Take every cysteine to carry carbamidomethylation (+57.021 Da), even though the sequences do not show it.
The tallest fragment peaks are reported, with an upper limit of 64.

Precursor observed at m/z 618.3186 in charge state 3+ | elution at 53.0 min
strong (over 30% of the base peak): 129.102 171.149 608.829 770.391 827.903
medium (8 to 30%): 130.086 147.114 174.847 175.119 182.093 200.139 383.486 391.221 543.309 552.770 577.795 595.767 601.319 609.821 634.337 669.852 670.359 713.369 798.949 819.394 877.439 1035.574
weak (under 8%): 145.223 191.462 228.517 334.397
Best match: VVDNSALGNSPYHRAPR
Confidence: very strong
Molecular formula: C79H125N27O25; Theoretical neutral mass: 1851.9340 Da; Precursor error: -0.0 ppm; Cleavages seen: 8 of 16; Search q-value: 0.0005; Protein: Large ribosomal subunit protein uL14m (MRPL14, Q6P1L8); Species: Homo sapiens; Neutral mass: 1851.934 Da; Order not fixed by the main ion series: G8-P16
What each peak is:
827.90  y15++
171.15  a2
770.39  y14++
819.39  y15-NH3++
877.44  y16++
634.34  y11++
670.36  y12++ isotope
713.37  y13++
577.80  y10++
175.12  y1
669.85  y12++

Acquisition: Species in the dataset: Homo sapiens and Mus musculus. Peptides were generated by digestion with trypsin. Recorded on Q Exactive.